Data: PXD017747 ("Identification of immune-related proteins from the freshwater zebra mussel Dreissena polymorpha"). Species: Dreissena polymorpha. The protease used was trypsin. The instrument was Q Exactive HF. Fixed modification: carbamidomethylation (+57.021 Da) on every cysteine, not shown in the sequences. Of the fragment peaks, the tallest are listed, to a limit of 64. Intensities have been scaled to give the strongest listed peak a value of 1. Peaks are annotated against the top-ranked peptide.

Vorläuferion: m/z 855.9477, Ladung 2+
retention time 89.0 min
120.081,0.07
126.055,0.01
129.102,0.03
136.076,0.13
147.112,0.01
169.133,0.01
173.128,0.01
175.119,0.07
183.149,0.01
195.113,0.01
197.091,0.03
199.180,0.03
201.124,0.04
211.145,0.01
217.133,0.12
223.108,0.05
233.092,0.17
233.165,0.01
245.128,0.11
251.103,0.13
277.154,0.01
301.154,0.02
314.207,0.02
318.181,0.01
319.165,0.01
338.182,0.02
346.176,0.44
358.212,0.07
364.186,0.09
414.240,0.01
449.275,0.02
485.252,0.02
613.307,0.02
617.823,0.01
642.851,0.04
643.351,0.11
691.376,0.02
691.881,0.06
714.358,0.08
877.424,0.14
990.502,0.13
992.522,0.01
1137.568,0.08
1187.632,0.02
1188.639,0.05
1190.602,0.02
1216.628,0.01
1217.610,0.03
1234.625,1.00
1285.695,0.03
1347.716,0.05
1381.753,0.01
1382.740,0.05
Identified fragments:
| m/z | ion |
|---|---|
| 1234.625 | y9 |
| 346.176 | b3-H2O |
| 233.092 | b2-H2O |
| 877.424 | y6 |
| 136.076 | imm Y |
| 251.103 | b2 |
| 990.502 | y7 |
| 217.133 | internal-PF-CO |
| 245.128 | internal-PF |
| 364.186 | b3 |
| 714.358 | y5 |
| 1137.568 | y8 |
| 358.212 | internal-LPF |
| 175.119 | y1 |
| 120.081 | imm F |
| 223.108 | a2 |
| 1347.716 | y10 |
| 201.124 | internal-SL |
| 1217.610 | y9-NH3 |
| 485.252 | y3 |
| 314.207 | internal-SLL |
| 338.182 | y2 |
| 613.307 | y4 |
| 173.128 | internal-SL-CO |
| 1216.628 | y9-H2O |
| 277.154 | internal-LY |
| 183.149 | internal-LP-CO |
| 211.145 | internal-LP |
| 617.823 | y9++ |
Likeliest peptide: YSLLPFLYTQFYR, very strong, 99%
PTMs: none | Chemical formula: C86H119N17O20 | Calculated mass: 1709.8817 Da | Matched intensity: 83% | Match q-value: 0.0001 | Species: Dreissena polymorpha | Residues whose order the peaks leave open: Y1-S2